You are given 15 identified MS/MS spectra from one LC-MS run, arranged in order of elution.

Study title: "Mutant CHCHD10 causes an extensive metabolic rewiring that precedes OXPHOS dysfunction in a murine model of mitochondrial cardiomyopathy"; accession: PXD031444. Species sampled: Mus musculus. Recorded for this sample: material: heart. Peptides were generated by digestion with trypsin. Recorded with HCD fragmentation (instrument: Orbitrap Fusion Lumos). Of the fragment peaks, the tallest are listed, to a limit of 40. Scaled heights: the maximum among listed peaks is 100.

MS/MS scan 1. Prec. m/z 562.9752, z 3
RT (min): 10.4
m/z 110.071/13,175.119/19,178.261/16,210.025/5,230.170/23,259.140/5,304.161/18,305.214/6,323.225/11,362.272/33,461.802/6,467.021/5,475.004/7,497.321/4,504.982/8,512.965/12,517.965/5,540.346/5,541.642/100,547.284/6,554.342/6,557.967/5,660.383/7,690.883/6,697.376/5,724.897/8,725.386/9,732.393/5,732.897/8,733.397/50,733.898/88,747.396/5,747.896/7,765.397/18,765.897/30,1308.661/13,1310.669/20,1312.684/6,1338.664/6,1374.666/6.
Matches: {"[TMTpro]-GK[TMTpro]QANM[Oxidation]EER": "90%"}
Ion assignments:
y1 175.119
y2 304.161
b3(2+) 461.802
b4(2+) 497.321
b5(2+) 554.342
y8-NH3 1308.661
b8-H2O(2+) 747.896
precursor-CH4SO(3+) 541.642
cleaved tag 305.214

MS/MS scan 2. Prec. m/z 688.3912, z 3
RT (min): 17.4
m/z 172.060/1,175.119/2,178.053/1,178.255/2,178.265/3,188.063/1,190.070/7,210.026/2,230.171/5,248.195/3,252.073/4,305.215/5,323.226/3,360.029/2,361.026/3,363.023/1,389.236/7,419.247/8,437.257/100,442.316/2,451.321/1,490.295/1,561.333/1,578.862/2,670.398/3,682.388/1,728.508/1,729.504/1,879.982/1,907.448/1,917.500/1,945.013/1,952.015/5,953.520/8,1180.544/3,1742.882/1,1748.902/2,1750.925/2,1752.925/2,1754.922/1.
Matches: {"[TMTpro]-GGAASGSDSADK[TMTpro]K[TMTpro]": "90%"}
Ion assignments:
y1 451.321
y2(2+) 442.316
y5(2+) 578.862
b3 490.295
b4 561.333
b8 907.448
b11 1180.544
precursor-H2O(3+) 682.388
cleaved tag 305.215

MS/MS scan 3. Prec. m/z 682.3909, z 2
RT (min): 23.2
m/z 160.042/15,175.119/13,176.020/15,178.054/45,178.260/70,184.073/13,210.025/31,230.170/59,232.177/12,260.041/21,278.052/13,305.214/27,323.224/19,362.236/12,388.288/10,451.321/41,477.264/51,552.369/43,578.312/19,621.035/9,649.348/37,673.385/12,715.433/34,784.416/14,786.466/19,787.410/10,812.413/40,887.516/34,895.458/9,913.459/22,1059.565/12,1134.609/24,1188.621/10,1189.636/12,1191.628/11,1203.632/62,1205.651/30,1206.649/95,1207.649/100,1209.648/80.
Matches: {"[TMTpro]-GDTAYTK[TMTpro]": "99%"}
Ion assignments:
y1 451.321
y2 552.369
y3 715.433
y4 786.466
y5 887.516
b1 362.236
b2 477.264
b3 578.312
b4 649.348
b5 812.413
b6 913.459
a5 784.416
precursor-H2O(2+) 673.385
cleaved tag 305.214

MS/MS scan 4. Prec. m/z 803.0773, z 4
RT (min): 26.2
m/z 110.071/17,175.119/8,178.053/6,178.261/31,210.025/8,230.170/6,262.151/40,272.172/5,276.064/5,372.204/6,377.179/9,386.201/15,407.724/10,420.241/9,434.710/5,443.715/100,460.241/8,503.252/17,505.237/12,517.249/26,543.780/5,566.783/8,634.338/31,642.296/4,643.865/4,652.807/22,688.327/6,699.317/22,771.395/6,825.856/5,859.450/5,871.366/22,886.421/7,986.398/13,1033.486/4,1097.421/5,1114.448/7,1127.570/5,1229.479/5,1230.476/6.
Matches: {"[TMTpro]-DVDHDFVGDAC[Carbamidomethyl]DSDQDQDGDGHQDSR": "99%"}
Ion assignments:
y1 175.119
y2 262.151
y3 377.179
y4 505.237
y5 642.296
y6 699.317
y8 871.366
y9 986.398
y10 1114.448
y11 1229.479
b1 420.241
b3 634.338
b4 771.395
b4(2+) 386.201
b5 886.421
b5(2+) 443.715
b6 1033.486
b6(2+) 517.249
b7(2+) 566.783
b9(2+) 652.807
b10(2+) 688.327
b12(2+) 825.856
y10-NH3 1097.421
b5-H2O(2+) 434.710
internal C[Carbamidomethyl]D 276.064
imm(H) 110.071
y11 iso1 1230.476

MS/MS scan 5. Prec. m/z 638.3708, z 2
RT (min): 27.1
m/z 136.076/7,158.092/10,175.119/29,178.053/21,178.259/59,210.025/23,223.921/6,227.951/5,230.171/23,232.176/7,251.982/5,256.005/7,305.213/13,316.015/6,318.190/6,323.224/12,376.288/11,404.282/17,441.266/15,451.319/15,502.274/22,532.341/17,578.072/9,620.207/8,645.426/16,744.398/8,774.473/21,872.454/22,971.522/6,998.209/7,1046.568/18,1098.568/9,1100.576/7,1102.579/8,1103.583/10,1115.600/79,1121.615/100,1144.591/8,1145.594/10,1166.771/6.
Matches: {"[TMTpro]-VQLEQAGAR": "98%"}
Ion assignments:
y1 175.119
y5 502.274
y7 744.398
y8 872.454
b1 404.282
b2 532.341
b3 645.426
b4 774.473
y1-NH3 158.092
a1 376.288
cleaved tag 305.213

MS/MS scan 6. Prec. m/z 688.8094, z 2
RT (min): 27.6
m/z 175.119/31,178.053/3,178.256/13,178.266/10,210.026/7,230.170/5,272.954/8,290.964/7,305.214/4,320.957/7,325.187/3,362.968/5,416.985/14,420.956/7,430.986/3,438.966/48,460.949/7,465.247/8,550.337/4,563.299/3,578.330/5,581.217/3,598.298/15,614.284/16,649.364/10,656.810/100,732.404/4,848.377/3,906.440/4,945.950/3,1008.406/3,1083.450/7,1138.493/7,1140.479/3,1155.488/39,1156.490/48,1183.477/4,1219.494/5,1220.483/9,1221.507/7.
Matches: {"[TMTpro]-C[Carbamidomethyl]IAM[Oxidation]C[Carbamidomethyl]MDR": "85%"}
Ion assignments:
y1 175.119
y4 581.217
b1 465.247
b2 578.330
b3 649.364
y7-CH4SO 848.377
b4-CH4SO 732.404
a2 550.337
precursor-CH4SO(2+) 656.810
cleaved tag 305.214

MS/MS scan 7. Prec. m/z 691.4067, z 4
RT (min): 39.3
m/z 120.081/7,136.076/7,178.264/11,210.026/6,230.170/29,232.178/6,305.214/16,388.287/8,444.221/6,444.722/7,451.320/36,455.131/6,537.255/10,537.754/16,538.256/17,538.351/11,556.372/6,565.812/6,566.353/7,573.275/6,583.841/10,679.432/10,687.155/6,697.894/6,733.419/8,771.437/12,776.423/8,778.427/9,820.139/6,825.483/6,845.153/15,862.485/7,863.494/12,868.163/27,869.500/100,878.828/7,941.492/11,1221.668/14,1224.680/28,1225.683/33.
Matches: {"[TMTpro]-NEK[TMTpro]GEVEQEK[TMTpro]LDK[TMTpro]": "99%"}
Ion assignments:
y1 451.320
y2 566.353
y3 679.432
y4(2+) 556.372
y9(2+) 863.494
b5(2+) 583.841
b7(2+) 697.894
b12(3+) 771.437
precursor-NH3(4+) 687.155
cleaved tag 305.214

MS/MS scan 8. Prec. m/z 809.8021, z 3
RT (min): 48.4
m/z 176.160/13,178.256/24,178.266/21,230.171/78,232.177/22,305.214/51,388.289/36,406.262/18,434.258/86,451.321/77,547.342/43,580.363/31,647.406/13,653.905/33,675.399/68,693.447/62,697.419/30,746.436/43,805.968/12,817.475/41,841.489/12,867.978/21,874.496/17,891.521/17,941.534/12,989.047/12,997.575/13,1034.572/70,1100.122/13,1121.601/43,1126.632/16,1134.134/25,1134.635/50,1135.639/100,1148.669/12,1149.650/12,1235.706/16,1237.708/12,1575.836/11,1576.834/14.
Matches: {"[TMTpro]-ELQAAGK[TMTpro]SPEDLEK[TMTpro]": "99%"}
Ion assignments:
y1 451.321
y2 580.363
y3 693.447
y6 1034.572
y7 1121.601
y9(2+) 805.968
y10(2+) 841.489
y13(2+) 997.575
b1 434.258
b2 547.342
b3 675.399
b4 746.436
b5 817.475
b6 874.496
b7(2+) 653.905
b8(2+) 697.419
b11(2+) 867.978
b13(2+) 989.047
a1 406.262
a3 647.406
cleaved tag 305.214

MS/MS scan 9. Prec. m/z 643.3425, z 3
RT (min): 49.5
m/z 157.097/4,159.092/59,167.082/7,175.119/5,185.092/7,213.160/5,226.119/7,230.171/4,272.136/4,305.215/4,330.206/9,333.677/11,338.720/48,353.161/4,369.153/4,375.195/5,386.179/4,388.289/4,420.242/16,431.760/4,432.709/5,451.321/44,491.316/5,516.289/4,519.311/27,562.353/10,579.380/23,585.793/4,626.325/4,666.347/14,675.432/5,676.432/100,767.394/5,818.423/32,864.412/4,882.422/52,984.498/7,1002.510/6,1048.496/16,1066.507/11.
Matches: {"[TMTpro]-DVM[Oxidation]TDPSWPQK[TMTpro]": "99%"}
Ion assignments:
y1 451.321
y2 579.380
y3 676.432
y3(2+) 338.720
y4(2+) 431.760
b1 420.242
b2 519.311
b3 666.347
b4 767.394
b5 882.422
b7 1066.507
y2-NH3 562.353
y3-NH3(2+) 330.206
b5-CH4SO 818.423
b5-H2O 864.412
b7-CH4SO 1002.510
b7-H2O 1048.496
a2 491.316
internal PS-CO 157.097
internal PS-H2O 167.082
internal PS 185.092
internal PQ 226.119
imm(W) 159.092
cleaved tag 305.215

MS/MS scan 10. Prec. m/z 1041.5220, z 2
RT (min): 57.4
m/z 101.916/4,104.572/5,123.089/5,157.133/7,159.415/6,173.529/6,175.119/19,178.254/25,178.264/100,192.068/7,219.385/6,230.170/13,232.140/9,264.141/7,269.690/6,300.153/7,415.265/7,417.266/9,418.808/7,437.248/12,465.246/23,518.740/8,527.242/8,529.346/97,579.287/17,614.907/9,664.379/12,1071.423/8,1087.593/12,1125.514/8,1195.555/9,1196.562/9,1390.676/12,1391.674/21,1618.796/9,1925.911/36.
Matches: {"[TMTpro]-C[Carbamidomethyl]GGLGC[Carbamidomethyl]SGAAATADLALGR": "90%"}
Ion assignments:
y1 175.119
y2 232.140
y5 529.346
y15 1390.676
b1 465.246
b3 579.287
b10 1195.555
a1 437.248
internal ADL 300.153
b10 iso1 1196.562

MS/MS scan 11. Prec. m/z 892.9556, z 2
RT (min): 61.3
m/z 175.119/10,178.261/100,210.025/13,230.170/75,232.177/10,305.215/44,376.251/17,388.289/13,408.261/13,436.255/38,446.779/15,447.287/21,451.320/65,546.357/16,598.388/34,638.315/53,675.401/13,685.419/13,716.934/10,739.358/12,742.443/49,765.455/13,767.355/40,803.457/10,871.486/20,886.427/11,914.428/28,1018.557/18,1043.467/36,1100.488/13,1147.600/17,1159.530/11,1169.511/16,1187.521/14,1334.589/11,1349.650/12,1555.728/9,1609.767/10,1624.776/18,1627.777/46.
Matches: {"[TMTpro]-MSDEFEGSFK[TMTpro]": "99%"}
Ion assignments:
y1 451.320
y2 598.388
y3 685.419
y4 742.443
y5 871.486
y6 1018.557
y7 1147.600
y9 1349.650
b1 436.255
b3 638.315
b4 767.355
b5 914.428
b6 1043.467
b7 1100.488
b8 1187.521
b9 1334.589
b8-H2O 1169.511
a1 408.261
a4 739.358
a5 886.427
a8 1159.530
cleaved tag 305.215

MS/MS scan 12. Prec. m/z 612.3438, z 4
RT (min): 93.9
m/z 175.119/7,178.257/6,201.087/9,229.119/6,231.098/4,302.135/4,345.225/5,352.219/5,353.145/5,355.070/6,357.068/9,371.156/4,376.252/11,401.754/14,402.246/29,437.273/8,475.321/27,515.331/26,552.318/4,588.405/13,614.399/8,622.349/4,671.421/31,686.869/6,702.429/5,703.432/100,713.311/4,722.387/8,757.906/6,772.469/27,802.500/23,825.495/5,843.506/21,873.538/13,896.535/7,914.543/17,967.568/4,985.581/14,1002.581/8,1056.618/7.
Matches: {"[TMTpro]-AVLDVAETGTEAAAATGVIGGIR": "99%"}
Ion assignments:
y1 175.119
y3 345.225
y4 402.246
y5 515.331
y6 614.399
y7 671.421
y8 772.469
y9 843.506
y10 914.543
y11 985.581
y12 1056.618
b1 376.252
b2 475.321
b3 588.405
b4 703.432
b5 802.500
b6 873.538
b7 1002.581
y9-H2O 825.495
y10-H2O 896.535
y11-H2O 967.568
internal AE 201.087
internal LD 229.119
internal ET 231.098
internal AET 302.135

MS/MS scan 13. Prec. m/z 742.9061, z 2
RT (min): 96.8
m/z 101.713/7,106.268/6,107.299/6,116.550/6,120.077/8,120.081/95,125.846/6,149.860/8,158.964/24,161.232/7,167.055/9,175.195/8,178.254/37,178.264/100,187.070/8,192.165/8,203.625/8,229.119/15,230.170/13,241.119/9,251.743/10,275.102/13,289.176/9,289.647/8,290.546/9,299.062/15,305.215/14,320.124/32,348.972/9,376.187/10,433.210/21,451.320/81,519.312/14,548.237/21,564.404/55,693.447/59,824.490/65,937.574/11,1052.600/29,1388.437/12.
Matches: {"[Acetyl]-M[Oxidation]ASSILEMIK[TMTpro]": "85%"}
Ion assignments:
y1 451.320
y2 564.404
y4 824.490
y5 937.574
b5 548.237
a3 320.124
cleaved tag 305.215

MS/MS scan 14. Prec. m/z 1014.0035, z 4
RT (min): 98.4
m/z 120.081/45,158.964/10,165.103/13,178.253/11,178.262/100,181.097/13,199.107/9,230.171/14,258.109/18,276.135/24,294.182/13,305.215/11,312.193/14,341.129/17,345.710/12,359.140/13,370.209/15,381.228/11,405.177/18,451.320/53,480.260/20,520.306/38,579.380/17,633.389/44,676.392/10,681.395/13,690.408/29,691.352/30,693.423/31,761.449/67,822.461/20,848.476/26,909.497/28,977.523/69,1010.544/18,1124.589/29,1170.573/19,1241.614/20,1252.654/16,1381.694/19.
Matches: {"[TMTpro]-SQIGASEFQEFC[Carbamidomethyl]PTILQQLDSQAC[Carbamidomethyl]TSENQK[TMTpro]": "99%"}
Ion assignments:
y1 451.320
y2 579.380
y3 693.423
y4 822.461
y5 909.497
y6 1010.544
y7 1170.573
y8 1241.614
b2 520.306
b3 633.389
b4 690.408
b5 761.449
b6 848.476
b7 977.523
b8 1124.589
b9 1252.654
b10 1381.694
y3-NH3 676.392
internal PT-H2O 181.097
internal PT 199.107
internal QE 258.109
internal FQ 276.135
internal PTI-H2O 294.182
internal PTI 312.193
internal C[Carbamidomethyl]PT-H2O 341.129
internal C[Carbamidomethyl]PT 359.140
internal LQQ 370.209
internal EFQ 405.177
internal PTILQQ 681.395
imm(F) 120.081
cleaved tag 305.215

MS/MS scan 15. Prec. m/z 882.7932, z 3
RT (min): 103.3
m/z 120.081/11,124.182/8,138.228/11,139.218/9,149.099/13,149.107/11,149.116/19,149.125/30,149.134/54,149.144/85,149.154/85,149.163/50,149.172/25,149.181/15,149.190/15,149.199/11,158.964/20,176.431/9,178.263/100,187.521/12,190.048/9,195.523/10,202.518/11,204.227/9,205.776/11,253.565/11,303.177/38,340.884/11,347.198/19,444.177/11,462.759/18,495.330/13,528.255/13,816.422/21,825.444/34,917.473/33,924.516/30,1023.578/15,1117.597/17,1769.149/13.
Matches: {"[TMTpro]-ASFTNVVETEFTVTGLVEDQR": "90%"}
Ion assignments:
y2 303.177
y7 816.422
y8 917.473
y10 1117.597
b5 825.444
b6 924.516
b7 1023.578
imm(F) 120.081